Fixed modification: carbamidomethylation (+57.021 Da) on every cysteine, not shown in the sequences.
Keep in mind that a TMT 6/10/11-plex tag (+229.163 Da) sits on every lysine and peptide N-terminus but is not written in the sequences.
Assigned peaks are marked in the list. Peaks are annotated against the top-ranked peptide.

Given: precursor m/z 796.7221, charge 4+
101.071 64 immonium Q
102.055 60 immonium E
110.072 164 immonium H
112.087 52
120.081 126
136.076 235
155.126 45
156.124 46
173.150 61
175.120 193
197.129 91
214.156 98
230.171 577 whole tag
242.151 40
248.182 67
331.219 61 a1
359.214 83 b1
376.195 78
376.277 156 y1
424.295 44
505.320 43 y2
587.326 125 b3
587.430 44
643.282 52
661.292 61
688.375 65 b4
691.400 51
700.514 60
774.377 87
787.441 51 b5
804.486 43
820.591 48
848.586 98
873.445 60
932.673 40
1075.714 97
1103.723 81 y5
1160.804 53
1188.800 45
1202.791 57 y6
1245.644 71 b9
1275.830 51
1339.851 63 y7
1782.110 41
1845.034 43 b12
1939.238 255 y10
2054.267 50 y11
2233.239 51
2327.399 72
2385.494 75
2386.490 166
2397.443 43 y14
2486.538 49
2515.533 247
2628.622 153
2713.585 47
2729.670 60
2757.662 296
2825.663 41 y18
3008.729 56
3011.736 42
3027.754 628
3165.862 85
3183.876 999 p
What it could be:
1. ELDTVTLEDIKEHVKQLEK - 99%
Modifications: only the fixed ones
Molecular formula: C131[13C]16H247N29[15N]4O43
Calculated monoisotopic mass: 3182.8574 Da
Error: +0.6 ppm
Bond coverage: 11 of 18
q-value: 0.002
Protein: 26S proteasome non-ATPase regulatory subunit 3 (PSMD3, O43242)
Location: 66-84
Organism: Homo sapiens
Measured neutral mass: 3182.859 Da
Residues whose order the peaks leave open: L2-D3, T6-E8, I10-E12, K15-L17

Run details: Biological source: Homo sapiens. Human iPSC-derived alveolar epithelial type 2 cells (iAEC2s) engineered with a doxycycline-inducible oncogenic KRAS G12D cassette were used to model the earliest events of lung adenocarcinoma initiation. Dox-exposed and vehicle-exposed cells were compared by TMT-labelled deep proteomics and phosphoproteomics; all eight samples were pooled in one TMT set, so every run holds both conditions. Sample conditions: strain: iPSC line with NKX2-1 GFP and SFTPC tdTomato reporters; material: iPSC-derived alveolar epithelial type 2 cells; genotype: doxycycline-inducible KRAS G12D in AAVS1; extract: whole proteome; tmt mix: doxycycline vs vehicle. Proteins were digested with trypsin. Measurements were performed with Q Exactive HF-X as the instrument. These are deconvoluted peaks, so an ion of higher charge, the precursor included, can appear at its 1+ m/z.